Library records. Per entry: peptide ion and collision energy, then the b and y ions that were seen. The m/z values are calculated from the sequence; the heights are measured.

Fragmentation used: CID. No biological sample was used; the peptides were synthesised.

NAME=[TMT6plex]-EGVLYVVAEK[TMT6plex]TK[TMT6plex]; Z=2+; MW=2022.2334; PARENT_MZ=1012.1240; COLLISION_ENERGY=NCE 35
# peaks
359.213 -> I=13 [b1]
376.276 -> I=19 [y1]
416.234 -> I=24 [b2]
477.323 -> I=20 [y2]
515.303 -> I=59 [b3]
567.368 -> I=6 [y6 2+]
616.903 -> I=3 [y7 2+]
628.387 -> I=65 [b4]
698.434 -> I=10 [y8 2+]
754.976 -> I=14 [y9 2+]
773.966 -> I=15 [b10 2+]
791.450 -> I=87 [b5]
804.510 -> I=3 [y10 2+]
824.490 -> I=18 [b11 2+]
833.021 -> I=31 [y11 2+]
834.581 -> I=62 [y3]
890.518 -> I=84 [b6]
963.624 -> I=41 [y4]
989.587 -> I=73 [b7]
1034.661 -> I=87 [y5]
1060.624 -> I=30 [b8]
1133.729 -> I=100 [y6]
1189.667 -> I=32 [b9]
1232.798 -> I=67 [y7]
1395.861 -> I=69 [y8]
1508.945 -> I=46 [y9]
1546.925 -> I=19 [b10]
1608.014 -> I=4 [y10]
1647.972 -> I=16 [b11]
1665.035 -> I=23 [y11]

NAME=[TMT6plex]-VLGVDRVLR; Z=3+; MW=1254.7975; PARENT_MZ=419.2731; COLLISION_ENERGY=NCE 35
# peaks
175.119 -> I=20 [y1]
272.190 -> I=100 [y4 2+]
288.203 -> I=12 [y2]
329.239 -> I=14 [b1]
329.703 -> I=2 [y5 2+]
379.238 -> I=1 [y6 2+]
387.271 -> I=22 [y3]
407.748 -> I=7 [y7 2+]
435.274 -> I=30 [b6 2+]
442.323 -> I=9 [b2]
464.290 -> I=17 [y8 2+]
484.808 -> I=25 [b7 2+]
499.344 -> I=48 [b3]
541.350 -> I=34 [b8 2+]
543.373 -> I=6 [y4]
598.413 -> I=19 [b4]
713.440 -> I=36 [b5]

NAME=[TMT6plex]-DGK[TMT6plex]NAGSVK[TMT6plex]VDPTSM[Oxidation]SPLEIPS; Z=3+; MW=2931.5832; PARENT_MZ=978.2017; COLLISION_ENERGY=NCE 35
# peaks
345.197 -> I=2 [b1]
772.972 -> I=2 [b9 2+]
822.506 -> I=3 [b10 2+]
873.519 -> I=100 [b4]
880.019 -> I=30 [b11 2+]
889.434 -> I=13 [y8]
944.557 -> I=1 [b5]
1096.103 -> I=2 [b15 2+]
1139.619 -> I=6 [b16 2+]
1174.566 -> I=3 [y11]
1244.688 -> I=2 [b18 2+]
1294.704 -> I=3 [y21 2+]
1309.209 -> I=11 [b19 2+]
1365.751 -> I=25 [b20 2+]

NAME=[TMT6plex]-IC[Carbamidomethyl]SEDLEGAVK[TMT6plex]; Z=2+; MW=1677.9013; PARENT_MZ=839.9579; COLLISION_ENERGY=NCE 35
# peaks
343.254 -> I=25 [b1]
376.276 -> I=65 [y1]
475.344 -> I=33 [y2]
503.285 -> I=18 [b2]
546.381 -> I=15 [y3]
590.317 -> I=10 [b3]
603.403 -> I=100 [y4]
719.360 -> I=24 [b4]
732.445 -> I=30 [y5]
834.386 -> I=51 [b5]
845.529 -> I=49 [y6]
947.471 -> I=27 [b6]
960.556 -> I=28 [y7]
1076.513 -> I=64 [b7]
1089.599 -> I=9 [y8]
1133.535 -> I=10 [b8]
1176.631 -> I=22 [y9]
1204.572 -> I=39 [b9]
1303.640 -> I=48 [b10]
1336.662 -> I=49 [y10]

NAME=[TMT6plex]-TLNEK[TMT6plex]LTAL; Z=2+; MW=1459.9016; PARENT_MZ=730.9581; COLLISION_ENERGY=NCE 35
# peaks
331.218 -> I=4 [b1]
444.302 -> I=8 [b2]
509.311 -> I=1 [y7 2+]
522.826 -> I=31 [b5 2+]
558.345 -> I=7 [b3]
579.368 -> I=71 [b6 2+]
629.892 -> I=87 [b7 2+]
665.411 -> I=100 [b8 2+]
687.387 -> I=19 [b4]
774.529 -> I=15 [y5]
903.571 -> I=7 [y6]
1017.614 -> I=20 [y7]
1044.645 -> I=2 [b5]
1130.698 -> I=19 [y8]
1157.729 -> I=4 [b6]
1258.777 -> I=2 [b7]

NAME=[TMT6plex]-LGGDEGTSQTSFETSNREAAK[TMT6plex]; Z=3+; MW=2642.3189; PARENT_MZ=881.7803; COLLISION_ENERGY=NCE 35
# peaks
343.254 -> I=12 [b1]
376.276 -> I=16 [y1]
400.276 -> I=6 [b2]
402.250 -> I=2 [y5 2+]
447.313 -> I=11 [y2]
457.297 -> I=6 [b3]
459.272 -> I=3 [y6 2+]
502.788 -> I=3 [y7 2+]
518.350 -> I=19 [y3]
553.312 -> I=44 [y8 2+]
572.324 -> I=76 [b4]
617.833 -> I=4 [y9 2+]
647.393 -> I=16 [y4]
691.367 -> I=4 [y10 2+]
701.367 -> I=22 [b5]
734.883 -> I=9 [y11 2+]
758.388 -> I=8 [b6]
785.407 -> I=11 [y12 2+]
803.494 -> I=2 [y5]
849.436 -> I=15 [y13 2+]
859.436 -> I=15 [b7]
892.952 -> I=4 [y14 2+]
917.537 -> I=2 [y6]
943.476 -> I=3 [y15 2+]
946.468 -> I=7 [b8]
971.987 -> I=20 [y16 2+]
998.974 -> I=9 [b17 2+]
1004.569 -> I=4 [y7]
1036.508 -> I=100 [y17 2+]
1063.495 -> I=15 [b18 2+]
1074.526 -> I=8 [b9]
1094.022 -> I=7 [y18 2+]
1099.014 -> I=9 [b19 2+]
1105.616 -> I=7 [y8]
1122.532 -> I=15 [y19 2+]
1134.532 -> I=15 [b20 2+]
1151.043 -> I=64 [y20 2+]
1175.574 -> I=4 [b10]
1234.659 -> I=17 [y9]
1262.606 -> I=6 [b11]
1381.727 -> I=3 [y10]
1409.675 -> I=3 [b12]
1468.759 -> I=3 [y11]
1538.717 -> I=10 [b13]
1569.807 -> I=2 [y12]
1639.765 -> I=1 [b14]

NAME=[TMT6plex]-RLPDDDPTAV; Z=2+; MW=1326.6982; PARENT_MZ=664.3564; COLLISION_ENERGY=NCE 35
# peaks
386.271 -> I=8 [b1]
387.224 -> I=32 [y4]
413.735 -> I=100 [b5 2+]
499.355 -> I=4 [b2]
502.251 -> I=12 [y5]
519.775 -> I=4 [b7 2+]
570.298 -> I=24 [b8 2+]
596.408 -> I=8 [b3]
605.817 -> I=40 [b9 2+]
711.435 -> I=16 [b4]
826.462 -> I=48 [b5]
829.357 -> I=4 [y8]
941.489 -> I=84 [b6]
942.441 -> I=32 [y9]

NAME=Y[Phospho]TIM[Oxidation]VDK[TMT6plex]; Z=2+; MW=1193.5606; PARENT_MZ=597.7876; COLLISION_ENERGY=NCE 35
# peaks
345.085 -> I=8 [b2]
369.207 -> I=6 [y4 2+]
376.276 -> I=31 [y1]
425.749 -> I=36 [y5 2+]
458.169 -> I=12 [b3]
476.273 -> I=4 [y6 2+]
491.303 -> I=100 [y2]
590.371 -> I=59 [y3]
605.204 -> I=18 [b4]
704.273 -> I=46 [b5]
737.406 -> I=69 [y4]
819.299 -> I=12 [b6]
850.491 -> I=7 [y5]

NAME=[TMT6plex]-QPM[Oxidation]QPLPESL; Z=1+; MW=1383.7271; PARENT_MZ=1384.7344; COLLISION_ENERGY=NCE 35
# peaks
445.229 -> I=6 [y4]
455.282 -> I=1 [b2]
602.317 -> I=3 [b3]
655.366 -> I=20 [y6]
730.376 -> I=31 [b4]
783.425 -> I=5 [y7]
827.428 -> I=4 [b5]
940.512 -> I=69 [b6]
1027.513 -> I=100 [y9]
1037.565 -> I=1 [b7]
1166.608 -> I=28 [b8]
1253.640 -> I=23 [b9]

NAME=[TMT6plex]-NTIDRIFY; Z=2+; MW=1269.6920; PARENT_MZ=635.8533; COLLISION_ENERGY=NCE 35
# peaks
329.150 -> I=13 [y2]
344.213 -> I=12 [b1]
357.184 -> I=2 [y5 2+]
413.727 -> I=2 [y6 2+]
415.240 -> I=68 [b5 2+]
442.234 -> I=4 [y3]
445.261 -> I=13 [b2]
471.782 -> I=6 [b6 2+]
545.316 -> I=47 [b7 2+]
558.345 -> I=23 [b3]
598.335 -> I=93 [y4]
673.372 -> I=100 [b4]
713.362 -> I=7 [y5]
826.446 -> I=11 [y6]
829.473 -> I=3 [b5]
927.493 -> I=17 [y7]
942.557 -> I=3 [b6]
1089.625 -> I=1 [b7]

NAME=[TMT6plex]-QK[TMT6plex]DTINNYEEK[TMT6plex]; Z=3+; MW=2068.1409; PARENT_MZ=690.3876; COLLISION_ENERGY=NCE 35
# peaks
358.229 -> I=9 [b1]
376.276 -> I=19 [y1]
415.760 -> I=100 [b3 2+]
466.284 -> I=22 [b4 2+]
505.318 -> I=20 [y2]
522.826 -> I=24 [b5 2+]
579.848 -> I=94 [b6 2+]
620.325 -> I=2 [y8 2+]
634.361 -> I=26 [y3]
636.869 -> I=75 [b7 2+]
677.838 -> I=2 [y9 2+]
718.401 -> I=25 [b8 2+]
782.922 -> I=21 [b9 2+]
797.424 -> I=34 [y4]
830.514 -> I=5 [b3]
847.443 -> I=20 [b10 2+]
856.467 -> I=10 [y10 2+]
911.467 -> I=41 [y5]
931.561 -> I=3 [b4]
1025.510 -> I=11 [y6]
1044.645 -> I=5 [b5]
1138.594 -> I=2 [y7]
1158.688 -> I=2 [b6]
1239.642 -> I=12 [y8]